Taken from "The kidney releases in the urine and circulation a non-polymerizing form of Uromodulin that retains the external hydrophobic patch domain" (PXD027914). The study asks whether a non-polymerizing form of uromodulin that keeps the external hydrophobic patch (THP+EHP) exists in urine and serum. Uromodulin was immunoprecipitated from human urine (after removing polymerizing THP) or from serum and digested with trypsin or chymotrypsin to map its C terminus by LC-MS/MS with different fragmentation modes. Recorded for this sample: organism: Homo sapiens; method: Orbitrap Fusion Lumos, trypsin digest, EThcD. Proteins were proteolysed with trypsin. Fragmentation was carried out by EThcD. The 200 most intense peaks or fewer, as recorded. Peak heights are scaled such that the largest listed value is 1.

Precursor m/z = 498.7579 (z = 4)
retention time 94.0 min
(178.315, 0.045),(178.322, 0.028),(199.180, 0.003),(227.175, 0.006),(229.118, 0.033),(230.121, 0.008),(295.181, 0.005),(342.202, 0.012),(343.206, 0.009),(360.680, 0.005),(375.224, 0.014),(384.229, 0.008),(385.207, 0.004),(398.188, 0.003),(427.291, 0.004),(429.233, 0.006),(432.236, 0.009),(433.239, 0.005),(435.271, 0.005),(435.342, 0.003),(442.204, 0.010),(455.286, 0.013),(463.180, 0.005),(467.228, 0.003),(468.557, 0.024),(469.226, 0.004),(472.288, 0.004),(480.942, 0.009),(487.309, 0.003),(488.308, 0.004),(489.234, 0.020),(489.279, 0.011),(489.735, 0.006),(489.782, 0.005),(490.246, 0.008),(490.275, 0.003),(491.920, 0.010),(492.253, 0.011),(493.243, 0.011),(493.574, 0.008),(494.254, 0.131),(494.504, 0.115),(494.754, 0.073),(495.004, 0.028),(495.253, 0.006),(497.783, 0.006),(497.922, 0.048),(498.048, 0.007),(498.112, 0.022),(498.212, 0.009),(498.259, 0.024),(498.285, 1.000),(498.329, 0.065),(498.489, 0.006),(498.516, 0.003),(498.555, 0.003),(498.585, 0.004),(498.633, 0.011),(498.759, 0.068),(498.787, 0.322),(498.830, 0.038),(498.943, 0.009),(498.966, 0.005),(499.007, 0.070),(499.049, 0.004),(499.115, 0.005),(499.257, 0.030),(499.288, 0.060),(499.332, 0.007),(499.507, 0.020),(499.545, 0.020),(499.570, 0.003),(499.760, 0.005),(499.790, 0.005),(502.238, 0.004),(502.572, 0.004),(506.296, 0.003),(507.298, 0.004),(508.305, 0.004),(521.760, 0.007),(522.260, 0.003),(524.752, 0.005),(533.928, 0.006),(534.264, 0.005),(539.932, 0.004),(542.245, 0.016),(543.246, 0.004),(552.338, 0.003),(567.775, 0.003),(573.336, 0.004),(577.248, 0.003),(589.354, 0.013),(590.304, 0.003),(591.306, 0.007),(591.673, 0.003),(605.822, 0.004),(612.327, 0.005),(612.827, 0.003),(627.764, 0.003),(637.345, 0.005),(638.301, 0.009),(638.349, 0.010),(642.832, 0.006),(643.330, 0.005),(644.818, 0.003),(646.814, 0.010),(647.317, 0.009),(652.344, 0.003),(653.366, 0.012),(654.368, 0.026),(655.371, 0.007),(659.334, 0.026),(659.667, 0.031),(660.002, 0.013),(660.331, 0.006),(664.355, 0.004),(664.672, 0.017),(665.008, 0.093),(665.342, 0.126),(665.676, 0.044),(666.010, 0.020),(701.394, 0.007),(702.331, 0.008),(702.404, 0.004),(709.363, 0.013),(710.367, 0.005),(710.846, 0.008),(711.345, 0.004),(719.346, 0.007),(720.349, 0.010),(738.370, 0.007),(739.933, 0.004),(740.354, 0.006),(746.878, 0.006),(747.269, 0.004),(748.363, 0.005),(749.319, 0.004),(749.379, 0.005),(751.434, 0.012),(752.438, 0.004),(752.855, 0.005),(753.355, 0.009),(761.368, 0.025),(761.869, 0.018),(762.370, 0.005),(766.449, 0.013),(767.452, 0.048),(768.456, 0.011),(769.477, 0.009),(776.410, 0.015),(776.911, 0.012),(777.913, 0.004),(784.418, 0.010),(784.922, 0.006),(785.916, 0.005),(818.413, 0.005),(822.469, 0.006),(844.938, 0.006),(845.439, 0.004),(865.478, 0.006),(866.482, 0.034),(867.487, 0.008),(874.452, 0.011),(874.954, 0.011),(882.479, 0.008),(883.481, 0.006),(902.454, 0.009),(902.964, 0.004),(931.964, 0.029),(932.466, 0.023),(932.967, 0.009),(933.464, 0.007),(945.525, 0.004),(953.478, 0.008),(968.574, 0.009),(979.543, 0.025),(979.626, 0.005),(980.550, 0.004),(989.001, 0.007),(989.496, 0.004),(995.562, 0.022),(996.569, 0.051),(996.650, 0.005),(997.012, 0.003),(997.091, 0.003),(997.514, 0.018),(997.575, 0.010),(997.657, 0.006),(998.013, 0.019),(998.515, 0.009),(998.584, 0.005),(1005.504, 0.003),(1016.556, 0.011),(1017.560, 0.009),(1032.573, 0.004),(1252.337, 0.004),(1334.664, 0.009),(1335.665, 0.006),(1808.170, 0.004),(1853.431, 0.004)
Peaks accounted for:
375.224: y3 +IDK
488.308: y4 +L
589.354: y5 +T
295.181: y5^2+
1032.573: y9
784.418: y14^2+
472.288: z4
573.336: z5 +T
701.394: z6 +Q
945.525: z8 +MI
1016.556: z9 +A
385.207: z10^3+ +H
642.832: z11^2+ +M
776.410: z14^2+ +IPG
844.938: z15^2+ +H
902.454: z16^2+ +D
638.301: b12^2+
702.331: b13^2+ +Q
468.557: b13^3+
752.855: b14^2+ +T
502.238: b14^3+
539.932: b15^3+ +L
442.204: c4
709.363: c7 +IPG
489.234: c9^2+ +MH
524.752: c10^2+ +A
710.846: c13^2+ +MIQ
761.368: c14^2+ +T
874.452: c16^2+ +LI
931.964: c17^2+ +D
702.404: z6+1
1017.560: z9+1
494.254: parent-18^4+
494.504: parent-17^4+
498.759: parent^4+
664.672: parent^3+
199.180: int LI-28
227.175: int LI
229.118: int ID
342.202: int LID
467.228: int TDHI
230.121: int ID M+1
489.735: c9^2+ M+1
494.754: parent-17^4+ M+1
495.004: parent-17^4+ M+2
495.253: parent-17^4+ M+3
502.572: b14^3+ M+1
643.330: z11^2+ M+1
710.367: c7 M+1
711.345: c13^2+ M+1
753.355: b14^2+ M+1
761.869: c14^2+ M+1
762.370: c14^2+ M+2
776.911: z14^2+ M+1
784.922: y14^2+ M+1
845.439: z15^2+ M+1
874.954: c16^2+ M+1
932.466: c17^2+ M+1
932.967: c17^2+ M+2
933.464: c17^2+ M+3
Shortlist:
1) ATDHIPGMHAMIQTLIDK	confident, 99%
Modified residues: none | Precursor error: +2.8 ppm | Explained intensity: 24% | Neutral mass: 1991.002 Da